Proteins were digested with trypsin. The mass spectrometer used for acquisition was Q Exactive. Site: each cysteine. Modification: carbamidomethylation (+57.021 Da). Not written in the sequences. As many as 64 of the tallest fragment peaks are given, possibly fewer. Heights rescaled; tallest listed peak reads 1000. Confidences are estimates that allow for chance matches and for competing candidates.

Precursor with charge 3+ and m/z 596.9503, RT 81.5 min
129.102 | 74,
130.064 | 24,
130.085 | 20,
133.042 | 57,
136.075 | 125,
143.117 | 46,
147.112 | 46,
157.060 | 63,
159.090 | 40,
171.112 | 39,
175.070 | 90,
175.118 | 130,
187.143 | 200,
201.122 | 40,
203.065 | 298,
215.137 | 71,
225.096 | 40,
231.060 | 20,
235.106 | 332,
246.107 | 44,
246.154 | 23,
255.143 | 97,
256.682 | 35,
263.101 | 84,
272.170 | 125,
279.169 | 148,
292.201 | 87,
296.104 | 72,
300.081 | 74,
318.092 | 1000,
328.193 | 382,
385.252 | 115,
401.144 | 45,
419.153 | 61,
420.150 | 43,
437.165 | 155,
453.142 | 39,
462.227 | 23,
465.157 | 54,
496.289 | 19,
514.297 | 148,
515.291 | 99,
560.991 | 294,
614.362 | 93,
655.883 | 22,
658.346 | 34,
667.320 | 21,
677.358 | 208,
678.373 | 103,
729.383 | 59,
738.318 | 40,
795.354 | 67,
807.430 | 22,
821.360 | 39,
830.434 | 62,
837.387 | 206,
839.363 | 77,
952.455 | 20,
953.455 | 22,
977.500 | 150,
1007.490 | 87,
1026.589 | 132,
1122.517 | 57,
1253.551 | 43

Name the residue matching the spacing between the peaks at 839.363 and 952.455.
The gap is 113.092, which matches leucine or isoleucine (L/I), residue mass 113.084.

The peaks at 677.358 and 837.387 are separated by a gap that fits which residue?
They sit 160.029 apart, and that matches cysteine (C) with carbamidomethylation (residue mass 160.031).

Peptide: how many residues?
15 residues.

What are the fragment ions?
133.042 immonium C(cam)
136.075 immonium Y
171.112 a2
175.118 y1
255.143 y2-17
272.170 y2
385.252 y3
453.142 internal CYE
496.289 y4-18
514.297 y4
667.320 b6
677.358 y5
821.360 b8-18
837.387 y6
839.363 b8
952.455 b9
953.455 b9 iso1
1007.490 y8
1122.517 y9
1253.551 y10

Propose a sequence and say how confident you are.
TPLSHMN(deam)GICYEIPR (high, 98%)

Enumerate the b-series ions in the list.
b6, b8 and b9.

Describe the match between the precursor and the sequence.
Calculated m/z 596.9518 implies an error of -2.5 ppm.

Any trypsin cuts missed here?
No site was missed.